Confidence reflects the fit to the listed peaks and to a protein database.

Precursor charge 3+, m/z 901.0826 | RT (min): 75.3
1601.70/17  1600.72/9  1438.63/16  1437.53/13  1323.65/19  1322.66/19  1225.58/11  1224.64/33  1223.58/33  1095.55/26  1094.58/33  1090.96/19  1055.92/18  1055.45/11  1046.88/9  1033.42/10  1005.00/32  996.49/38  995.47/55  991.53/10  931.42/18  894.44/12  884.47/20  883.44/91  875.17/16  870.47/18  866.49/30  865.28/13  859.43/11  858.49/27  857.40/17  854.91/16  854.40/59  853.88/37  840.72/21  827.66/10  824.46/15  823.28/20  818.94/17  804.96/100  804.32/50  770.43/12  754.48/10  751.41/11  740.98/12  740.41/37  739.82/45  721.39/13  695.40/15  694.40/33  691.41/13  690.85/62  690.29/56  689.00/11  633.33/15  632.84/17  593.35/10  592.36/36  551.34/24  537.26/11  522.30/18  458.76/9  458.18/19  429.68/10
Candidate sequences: {"[TMTpro]-TADEHGWYDVEVTAEGDEAFR": 0.99}
Mods: a TMTpro tag on the N-terminus; Molecular formula: C112[13C]7H170N28[15N]2O42; Precursor error: -0.2 ppm; Matched intensity: 49%; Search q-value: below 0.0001; Protein: phospholipase C (KY5_5660, A0A291QGJ5); Organism: Streptomyces formicae
Explained peaks: 429.68 -> b5++; 458.18 -> b6++; 522.30 -> y4; 551.34 -> b7++; 592.36 -> b3; 593.35 -> b3 13C; 632.84 -> b8++; 690.29 -> b9++; 694.40 -> y6; 695.40 -> y6 13C; 721.39 -> b4; 739.82 -> b10++; 804.32 -> b11++; 823.28 -> y7; 854.40 -> b12++; 858.49 -> b5; 859.43 -> b5 13C; 894.44 -> y8; 995.47 -> y9; 996.49 -> y9 13C; 1033.42 -> b16++; 1055.92 -> y18++; 1090.96 -> b17++; 1094.58 -> y10; 1095.55 -> y10 13C; 1223.58 -> y11; 1322.66 -> y12; 1323.65 -> y12 13C; 1600.72 -> y14

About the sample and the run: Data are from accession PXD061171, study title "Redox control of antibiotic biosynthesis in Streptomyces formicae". Sample species: Streptomyces formicae. Conditions of this sample: material: whole-cell biomass; medium: SFM agar; time: 5 days growth. The proteins were cleaved with trypsin. MS2 spectra: CID, acquired on Orbitrap Eclipse. Fragment tolerance: 0.5 m/z.